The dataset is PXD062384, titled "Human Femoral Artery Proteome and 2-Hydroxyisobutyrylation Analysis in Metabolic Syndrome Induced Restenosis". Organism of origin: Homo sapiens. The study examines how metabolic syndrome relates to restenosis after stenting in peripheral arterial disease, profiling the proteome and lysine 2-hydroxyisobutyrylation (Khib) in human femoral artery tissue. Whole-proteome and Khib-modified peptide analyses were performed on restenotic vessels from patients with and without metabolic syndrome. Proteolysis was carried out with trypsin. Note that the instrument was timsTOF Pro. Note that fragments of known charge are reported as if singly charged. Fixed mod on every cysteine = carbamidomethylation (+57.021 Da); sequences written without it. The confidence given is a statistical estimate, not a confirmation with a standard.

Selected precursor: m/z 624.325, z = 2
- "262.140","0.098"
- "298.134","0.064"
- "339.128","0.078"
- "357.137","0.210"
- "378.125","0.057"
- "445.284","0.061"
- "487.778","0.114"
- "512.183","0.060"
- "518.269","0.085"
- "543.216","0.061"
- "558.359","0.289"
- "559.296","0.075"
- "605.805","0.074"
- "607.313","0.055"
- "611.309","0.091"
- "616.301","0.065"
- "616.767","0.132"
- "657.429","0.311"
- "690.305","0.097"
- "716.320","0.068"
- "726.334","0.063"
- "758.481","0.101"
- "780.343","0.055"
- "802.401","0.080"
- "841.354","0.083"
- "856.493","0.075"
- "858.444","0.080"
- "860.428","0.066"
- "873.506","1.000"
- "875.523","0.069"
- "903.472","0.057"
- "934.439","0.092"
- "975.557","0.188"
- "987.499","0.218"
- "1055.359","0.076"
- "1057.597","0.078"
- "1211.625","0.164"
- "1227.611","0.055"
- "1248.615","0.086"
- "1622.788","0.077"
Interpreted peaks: y4+ (445.284), y5+ (558.359), y6+ (657.429), y7+ (758.481), y8+ (873.506), y9++ (487.778), b7+ (690.305), y8-NH3+ (856.493), y10-H2O+ (1057.597), b4-H2O+ (357.137)
Best hit: GDTTN[Deamidated]TVLQGLK (confidence 99%)
Mods: deamidation on N5
Molecular formula: C52H90N14O21
Calculated mass: 1246.6405 Da
Backbone bonds with an ion: 6 of 11
Source protein: Collagen alpha-1(XII) chain (COL12A1, Q99715)
Protein positions: 863-874
Protein's organism: Homo sapiens
Neutral mass: 1246.635 Da